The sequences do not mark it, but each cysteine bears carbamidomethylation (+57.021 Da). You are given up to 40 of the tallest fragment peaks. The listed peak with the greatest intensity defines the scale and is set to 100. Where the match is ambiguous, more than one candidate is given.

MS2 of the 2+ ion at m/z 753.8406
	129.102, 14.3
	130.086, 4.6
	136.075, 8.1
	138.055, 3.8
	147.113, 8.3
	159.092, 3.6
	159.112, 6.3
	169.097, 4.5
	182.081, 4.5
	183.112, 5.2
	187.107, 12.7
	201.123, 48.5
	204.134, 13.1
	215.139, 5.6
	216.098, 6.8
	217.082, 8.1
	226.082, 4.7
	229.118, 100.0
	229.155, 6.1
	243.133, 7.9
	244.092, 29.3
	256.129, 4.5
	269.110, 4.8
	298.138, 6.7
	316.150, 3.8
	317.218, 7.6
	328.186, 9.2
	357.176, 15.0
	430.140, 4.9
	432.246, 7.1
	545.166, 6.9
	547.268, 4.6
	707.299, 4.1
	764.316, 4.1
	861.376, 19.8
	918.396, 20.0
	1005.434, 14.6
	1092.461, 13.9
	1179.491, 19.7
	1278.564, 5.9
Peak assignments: y1 = 147.113; y2 = 204.134; y3 = 317.218; y4 = 432.246; y5 = 547.268; y6 = 707.299; y7 = 764.316; y8 = 861.376; y9 = 918.396; y10 = 1005.434; y11 = 1092.461; y12 = 1179.491; y13 = 1278.564; b2 = 229.118; b3 = 328.186; y1-18 = 129.102; y1-17 = 130.086; y2-17 = 187.107; a2 = 201.123; int. EVS-18 = 298.138; int. EVS = 316.150; int. PGCD = 430.140; int. PGCDD = 545.166
Putative IDs: {"VEVSSSGPGCDDLGK": "near certain, 99%"}
Modifications: only the fixed ones
Calculated monoisotopic mass: 1505.6668 Da
Precursor mass error: -0.1 ppm
Intensity explained: 73%
Bonds covered: 13 of 14
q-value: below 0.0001
Protein: Fibrinogen alpha chain (fga, B8A5L6)
Residues: 308-322
Taxon: Danio rerio
Order not fixed by the main ion series: V1-E2

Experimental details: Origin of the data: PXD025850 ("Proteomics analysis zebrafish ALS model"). Organism: Danio rerio. The sample: material: whole larvae; time: 6 days post fertilization. Enzyme used for proteolysis: trypsin. Note that the instrument was Q Exactive.